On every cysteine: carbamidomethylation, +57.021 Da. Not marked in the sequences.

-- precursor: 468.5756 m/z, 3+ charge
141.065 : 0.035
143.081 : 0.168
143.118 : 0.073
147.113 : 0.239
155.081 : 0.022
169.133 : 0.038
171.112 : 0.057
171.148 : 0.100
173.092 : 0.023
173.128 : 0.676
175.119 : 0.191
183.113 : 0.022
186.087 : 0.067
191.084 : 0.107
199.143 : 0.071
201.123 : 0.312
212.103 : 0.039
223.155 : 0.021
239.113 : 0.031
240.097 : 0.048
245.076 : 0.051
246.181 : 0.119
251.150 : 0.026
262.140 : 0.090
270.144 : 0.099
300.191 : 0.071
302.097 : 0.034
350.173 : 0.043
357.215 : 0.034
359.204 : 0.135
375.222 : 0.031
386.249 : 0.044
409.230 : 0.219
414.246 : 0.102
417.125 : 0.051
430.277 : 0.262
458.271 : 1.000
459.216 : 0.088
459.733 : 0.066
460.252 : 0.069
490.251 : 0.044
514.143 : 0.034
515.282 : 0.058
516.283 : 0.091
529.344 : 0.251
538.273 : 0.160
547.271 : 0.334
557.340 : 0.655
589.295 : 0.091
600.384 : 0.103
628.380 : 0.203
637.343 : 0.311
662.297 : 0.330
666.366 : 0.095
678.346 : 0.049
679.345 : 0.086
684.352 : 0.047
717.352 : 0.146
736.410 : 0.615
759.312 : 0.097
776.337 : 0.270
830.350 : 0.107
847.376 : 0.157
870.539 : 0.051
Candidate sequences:
1. RTTVVANN[+0.9840]GDEVK, probability 0.99
Modified residues: deamidation on N8; Precursor error: -0.2 ppm; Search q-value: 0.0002; Source protein: Uterine Lumin Expressed/locailized (ule-5, Q9XWT3); Species: Caenorhabditis elegans; Measured neutral mass: 1402.705 Da; Order taken from the database: R1-T3
Labelled peaks: 458.271 (b4), 173.128 (int TV-CO), 557.340 (b5), 547.271 (y5), 662.297 (y6), 201.123 (int TV), 776.337 (y7), 430.277 (a4), 529.344 (a5), 147.113 (y1), 628.380 (b6), 847.376 (y8), 359.204 (b3), 246.181 (y2), 830.350 (y8-NH3), 600.384 (a6), 171.148 (int VV-CO), 759.312 (y7-NH3), 143.118 (int VA-CO), 199.143 (int VV), 300.191 (int TVV), 186.087 (int AN), 171.112 (int VA), 417.125 (int N[+0.9840]GDE), 245.076 (int DE), 490.251 (y4), 302.097 (int GDE), 357.215 (y3-H2O), 375.222 (y3), 183.113 (int TV-H2O)

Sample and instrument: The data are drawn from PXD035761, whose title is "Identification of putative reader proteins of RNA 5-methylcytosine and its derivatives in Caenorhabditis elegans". Species sampled: Caenorhabditis elegans. Sample conditions: material: whole worm lysate, RNA bait pulldown; time: gravid adult; medium: NGM plates with E. coli HB101. Peptides were generated by digestion with trypsin. The measurements were made on Q Exactive. Fragment peaks have been charge-reduced to 1+ wherever their charge could be determined.